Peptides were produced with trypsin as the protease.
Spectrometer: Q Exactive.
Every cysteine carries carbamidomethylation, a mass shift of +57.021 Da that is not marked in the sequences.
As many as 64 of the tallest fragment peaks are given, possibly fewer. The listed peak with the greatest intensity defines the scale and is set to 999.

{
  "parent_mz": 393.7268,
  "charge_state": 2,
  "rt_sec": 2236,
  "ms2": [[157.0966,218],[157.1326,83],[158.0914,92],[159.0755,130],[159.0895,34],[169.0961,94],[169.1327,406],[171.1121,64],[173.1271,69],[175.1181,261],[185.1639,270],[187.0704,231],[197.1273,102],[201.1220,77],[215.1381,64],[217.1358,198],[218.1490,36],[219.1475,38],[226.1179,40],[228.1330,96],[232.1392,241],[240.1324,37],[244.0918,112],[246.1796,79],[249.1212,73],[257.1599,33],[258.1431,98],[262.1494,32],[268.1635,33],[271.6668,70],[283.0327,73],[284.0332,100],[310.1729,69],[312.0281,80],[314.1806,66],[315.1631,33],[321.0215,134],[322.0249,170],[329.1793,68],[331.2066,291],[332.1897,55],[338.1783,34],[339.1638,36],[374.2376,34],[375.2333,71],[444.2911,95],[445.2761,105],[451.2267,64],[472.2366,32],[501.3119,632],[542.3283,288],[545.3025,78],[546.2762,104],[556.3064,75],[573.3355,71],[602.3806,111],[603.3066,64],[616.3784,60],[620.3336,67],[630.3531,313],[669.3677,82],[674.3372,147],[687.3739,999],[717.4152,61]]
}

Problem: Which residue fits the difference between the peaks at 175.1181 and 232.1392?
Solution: With a residue mass of 57.0215, glycine (G) matches the gap of 57.0211.

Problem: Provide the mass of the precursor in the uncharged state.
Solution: A neutral mass of 785.439 Da follows from (m/z − 1.00728) × 2.

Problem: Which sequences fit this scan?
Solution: VGEGIVGR
Confidence: high, 99%

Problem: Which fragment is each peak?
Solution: 175.12 y1+; 232.14 y2+; 331.21 y3+; 444.29 y4+; 501.31 y5+; 630.35 y6+; 687.37 y7+; 157.10 b2+; 158.09 y1-NH3+; 314.18 y3-NH3+; 669.37 y7-H2O+; 258.14 a3+; 159.08 int. GE-CO; 171.11 int. GI; 187.07 int. GE; 244.09 int. GEG

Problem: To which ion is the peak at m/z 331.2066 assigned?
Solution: m/z 331.2066, ion y3+, the last 3 residues (VGR), charge 1+.

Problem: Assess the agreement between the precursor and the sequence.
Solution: The calculated m/z is 393.7271, so the error is -0.6 ppm.

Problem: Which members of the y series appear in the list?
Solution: y1, y2, y3, y4, y5, y6 and y7.

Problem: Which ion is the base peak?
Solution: Peak at m/z 687.3739, assigned y7+: the last 7 residues (GEGIVGR), charge 1+.